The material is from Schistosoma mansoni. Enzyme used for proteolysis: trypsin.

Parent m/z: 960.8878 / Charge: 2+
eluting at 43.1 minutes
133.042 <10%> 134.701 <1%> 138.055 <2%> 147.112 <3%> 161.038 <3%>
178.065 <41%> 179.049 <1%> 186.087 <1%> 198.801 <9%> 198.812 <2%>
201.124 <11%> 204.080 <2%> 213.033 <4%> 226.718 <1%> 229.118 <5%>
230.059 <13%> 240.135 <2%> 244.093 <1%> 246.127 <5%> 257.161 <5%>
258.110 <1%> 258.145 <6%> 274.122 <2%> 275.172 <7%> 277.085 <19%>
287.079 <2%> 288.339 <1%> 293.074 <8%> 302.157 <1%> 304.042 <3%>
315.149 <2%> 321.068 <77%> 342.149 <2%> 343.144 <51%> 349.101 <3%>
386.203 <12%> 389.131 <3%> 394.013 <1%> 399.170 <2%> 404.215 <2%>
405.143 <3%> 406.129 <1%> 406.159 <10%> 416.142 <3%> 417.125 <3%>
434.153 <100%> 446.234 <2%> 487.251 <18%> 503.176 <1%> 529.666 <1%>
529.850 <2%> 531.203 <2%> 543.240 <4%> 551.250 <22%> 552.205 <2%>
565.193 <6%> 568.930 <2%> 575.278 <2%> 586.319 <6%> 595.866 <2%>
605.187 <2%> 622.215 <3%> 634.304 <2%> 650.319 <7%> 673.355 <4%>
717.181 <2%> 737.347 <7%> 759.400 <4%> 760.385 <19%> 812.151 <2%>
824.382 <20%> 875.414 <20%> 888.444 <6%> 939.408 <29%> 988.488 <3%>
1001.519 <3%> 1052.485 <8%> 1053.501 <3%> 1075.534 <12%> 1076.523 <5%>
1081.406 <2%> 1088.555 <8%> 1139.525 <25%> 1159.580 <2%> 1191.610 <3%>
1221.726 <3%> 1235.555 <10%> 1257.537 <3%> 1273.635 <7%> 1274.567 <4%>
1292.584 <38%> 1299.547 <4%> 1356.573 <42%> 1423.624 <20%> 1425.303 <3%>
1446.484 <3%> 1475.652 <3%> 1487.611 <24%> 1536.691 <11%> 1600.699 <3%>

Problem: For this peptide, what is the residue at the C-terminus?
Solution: Lysine (K)

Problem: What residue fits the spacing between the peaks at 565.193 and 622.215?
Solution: The gap equals 57.022 and corresponds to glycine (G), which has a residue mass of 57.021.

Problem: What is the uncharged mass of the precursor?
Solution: Take the m/z, subtract 1.00728, multiply what remains by 2, and you get 1919.761 Da.

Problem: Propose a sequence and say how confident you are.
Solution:
- C(cam)C(cam)LMGC(cam)SIDSSVM(ox)EQK [99%]

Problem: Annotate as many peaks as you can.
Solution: y1 = 147.112; y2 = 275.172; y3 = 404.215; y4 = 551.250; y5 = 650.319; y6 = 737.347; y7 = 824.382; y8 = 939.408; y9 = 1052.485; y10 = 1139.525; y11 = 1299.547; y12 = 1356.573; y13 = 1487.611; y14 = 1600.699; b2 = 321.068; b3 = 434.153; b4 = 565.193; b5 = 622.215; y2-18 = 257.161; y2-17 = 258.145; y3-18 = 386.203; y4-64 = 487.251; y5-64 = 586.319; y6-64 = 673.355; y7-64 = 760.385; y8-64 = 875.414; y9-64 = 988.488; y11-64 = 1235.555; y12-64 = 1292.584; y13-64 = 1423.624; b3-18 = 416.142; a1 = 133.042; a2 = 293.074; a3 = 406.159; int SI = 201.124; int ID = 229.118; int C(cam)L-28 = 246.127; int EQ = 258.110; int C(cam)L = 274.122; int M(ox)E = 277.085; int MGC(cam) = 349.101; int M(ox)EQ = 405.143

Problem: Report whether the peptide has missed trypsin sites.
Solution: No.

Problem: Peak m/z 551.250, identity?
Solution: That's y4 at m/z 551.250, in other words the last 4 residues (MEQK), charge 1+.